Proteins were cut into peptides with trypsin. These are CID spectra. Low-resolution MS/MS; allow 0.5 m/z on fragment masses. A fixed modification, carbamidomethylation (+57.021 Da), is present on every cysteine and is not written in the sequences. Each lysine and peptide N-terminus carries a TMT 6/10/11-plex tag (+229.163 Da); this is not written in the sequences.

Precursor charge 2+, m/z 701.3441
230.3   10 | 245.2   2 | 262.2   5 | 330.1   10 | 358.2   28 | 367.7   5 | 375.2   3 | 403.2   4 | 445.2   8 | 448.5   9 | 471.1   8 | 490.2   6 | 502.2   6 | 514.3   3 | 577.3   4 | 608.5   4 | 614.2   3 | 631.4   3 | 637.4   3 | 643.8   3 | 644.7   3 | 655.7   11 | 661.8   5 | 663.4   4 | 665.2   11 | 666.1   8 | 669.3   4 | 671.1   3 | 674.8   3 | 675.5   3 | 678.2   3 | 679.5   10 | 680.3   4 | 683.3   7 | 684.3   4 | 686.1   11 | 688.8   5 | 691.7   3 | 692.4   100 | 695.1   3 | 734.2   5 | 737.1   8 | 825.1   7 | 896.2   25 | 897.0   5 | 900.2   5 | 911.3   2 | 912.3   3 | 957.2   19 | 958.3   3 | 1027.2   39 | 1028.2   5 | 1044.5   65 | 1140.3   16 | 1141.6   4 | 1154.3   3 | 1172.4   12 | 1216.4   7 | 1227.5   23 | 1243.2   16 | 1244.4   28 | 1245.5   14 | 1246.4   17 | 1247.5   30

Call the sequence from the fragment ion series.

Precursor: m/z 701.3441; charge: 2+; neutral mass: 1400.674 Da.

In the y series, reading runs from the C-terminus and begins at water plus a proton (19.018):
y2 262.2: +243.2 = perhaps D + Q, or E + N, or G + W, or R + S (order unknown)
y3 375.2: +113.0 = L/I
y5 577.3: +202.1 = perhaps A + M, or D + S, or T + T (order unknown)
y6 737.1: +159.8 = C(+57.02)
y7 900.2: +163.1 = Y
y8 957.2: +57.0 = G
y9 1044.5: +87.3 = S
From the end of the y ladder to the whole peptide (MH+): 357.2 = Q with the terminal +229.16

Beginning at a proton (1.007), read the b ions from the N-terminus:
b1 358.2: +357.2 = Q with the terminal +229.16
b2 445.2: +87.0 = S
b3 502.2: +57.0 = G
b4 665.2: +163.0 = Y
b5 825.1: +159.9 = C(+57.02)
b6 896.2: +71.1 = A
b7 1027.2: +131.0 = M
b8 1140.3: +113.1 = L/I
b9 1227.5: +87.2 = S
Delta (MH+ - H2O - last b): 156.2 = R

Peptide match QSGYCAMISR; calc. mass 1400.674 Da. The mass differences alone cannot distinguish L from I.

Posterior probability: 99%
Ions assigned: 692.4 is precursor-H2O++, 1044.5 is y9, 1027.2 is b7, 358.2 is b1, 896.2 is b6, 1227.5 is b9, 957.2 is y8, 1140.3 is b8, 665.2 is b4, 330.1 is a1, 445.2 is b2, 737.1 is y6, 825.1 is b5, 502.2 is b3, 1028.2 is b7 isotope, 900.2 is y7, 262.2 is y2, 577.3 is y5, 958.3 is y8 isotope, 375.2 is y3